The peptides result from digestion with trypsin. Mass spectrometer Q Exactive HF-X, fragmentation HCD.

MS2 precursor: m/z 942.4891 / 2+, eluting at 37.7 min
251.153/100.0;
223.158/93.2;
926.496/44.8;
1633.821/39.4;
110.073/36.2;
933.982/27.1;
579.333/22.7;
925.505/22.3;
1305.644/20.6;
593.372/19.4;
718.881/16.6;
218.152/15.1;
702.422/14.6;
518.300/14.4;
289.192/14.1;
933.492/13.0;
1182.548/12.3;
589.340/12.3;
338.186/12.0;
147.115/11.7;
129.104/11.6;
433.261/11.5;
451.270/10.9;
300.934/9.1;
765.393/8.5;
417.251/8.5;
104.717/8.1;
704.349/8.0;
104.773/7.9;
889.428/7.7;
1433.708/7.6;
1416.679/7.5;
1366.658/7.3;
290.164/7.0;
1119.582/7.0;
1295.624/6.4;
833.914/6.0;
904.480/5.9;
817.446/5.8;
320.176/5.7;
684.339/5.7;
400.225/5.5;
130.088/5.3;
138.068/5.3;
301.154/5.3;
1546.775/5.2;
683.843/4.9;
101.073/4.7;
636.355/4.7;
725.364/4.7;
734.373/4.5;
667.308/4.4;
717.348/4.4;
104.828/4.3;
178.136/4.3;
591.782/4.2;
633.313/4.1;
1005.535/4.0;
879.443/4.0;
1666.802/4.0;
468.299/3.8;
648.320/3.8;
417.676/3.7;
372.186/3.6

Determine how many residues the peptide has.
Its length is 18 residues.

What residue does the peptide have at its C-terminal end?
K (lysine).

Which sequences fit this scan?
HISLQGENTSDLATQAAK (confidence 99%)

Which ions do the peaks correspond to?
101.073: Imm-Q; 110.073: Imm-H; 129.104: y1-H2O; 130.088: y1-NH3; 147.115: y1; 218.152: y2; 223.158: a2; 251.153: b2; 289.192: y3; 301.154: ATQ internal; 320.176: b3-H2O; 338.186: b3; 400.225: y4-NH3; 417.251: y4; 433.261: b4-H2O; 451.270: b4; 518.300: y5; 579.333: b5; 589.340: y6; 591.782: b11²⁺; 636.355: b6; 648.320: b12²⁺; 683.843: b13²⁺; 684.339: b13²⁺ M+1; 702.422: y7; 717.348: y14²⁺; 725.364: b14-H2O²⁺; 734.373: b14²⁺; 765.393: b7; 817.446: y8; 833.914: b16²⁺; 879.443: b8; 904.480: y9; 933.492: precursor-H2O²⁺; 933.982: precursor-NH3²⁺; 1005.535: y10; 1119.582: y11; 1182.548: b11; 1295.624: b12; 1305.644: y13; 1366.658: b13; 1416.679: y14-NH3; 1433.708: y14; 1546.775: y15; 1633.821: y16; 1666.802: b16

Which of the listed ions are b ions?
b2, b3, b4, b5, b6, b7, b8, b11, b12, b13, b14 and b16.

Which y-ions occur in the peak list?
y1, y2, y3, y4, y5, y6, y7, y8, y9, y10, y11, y13, y14, y15 and y16.